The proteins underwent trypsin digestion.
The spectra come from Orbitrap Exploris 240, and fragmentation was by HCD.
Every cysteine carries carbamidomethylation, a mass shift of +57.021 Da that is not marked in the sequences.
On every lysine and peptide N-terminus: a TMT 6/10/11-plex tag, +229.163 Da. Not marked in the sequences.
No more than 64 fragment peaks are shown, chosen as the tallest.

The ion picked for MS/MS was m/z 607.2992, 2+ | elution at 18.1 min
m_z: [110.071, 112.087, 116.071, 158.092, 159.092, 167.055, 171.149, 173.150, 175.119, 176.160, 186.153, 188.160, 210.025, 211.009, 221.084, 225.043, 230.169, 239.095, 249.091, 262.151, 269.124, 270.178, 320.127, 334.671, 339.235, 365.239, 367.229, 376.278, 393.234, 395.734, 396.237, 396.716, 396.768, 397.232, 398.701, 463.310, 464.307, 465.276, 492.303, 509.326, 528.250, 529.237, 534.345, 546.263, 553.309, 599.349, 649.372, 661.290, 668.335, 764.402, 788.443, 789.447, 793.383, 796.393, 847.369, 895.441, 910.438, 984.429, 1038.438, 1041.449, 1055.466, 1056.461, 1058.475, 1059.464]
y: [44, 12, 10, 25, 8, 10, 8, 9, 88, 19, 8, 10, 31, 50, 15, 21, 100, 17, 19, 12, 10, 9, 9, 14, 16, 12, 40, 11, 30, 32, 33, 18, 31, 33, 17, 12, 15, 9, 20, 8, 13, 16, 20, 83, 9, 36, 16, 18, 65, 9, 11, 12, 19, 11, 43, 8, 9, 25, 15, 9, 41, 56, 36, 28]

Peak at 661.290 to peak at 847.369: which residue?
Subtraction gives 186.079, which matches the residue mass of tryptophan (W) (186.079).

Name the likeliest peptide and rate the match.
1. HWDQNER - 99%

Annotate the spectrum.
tag ion (230.169) | y1 (175.119) | y4 (546.263) | b3 (668.335) | immonium H (110.071) | y6 (847.369) | b1 (367.229) | y1-NH3 (158.092) | y5 (661.290) | b4++ (398.701) | y4-NH3 (529.237) | a1 (339.235) | y4-H2O (528.250) | immonium R-NH3 (112.087) | b4 (796.393) | b2 (553.309) | b5 (910.438) | immonium W (159.092)

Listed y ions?
y1, y4, y5 and y6.

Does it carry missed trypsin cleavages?
None were missed.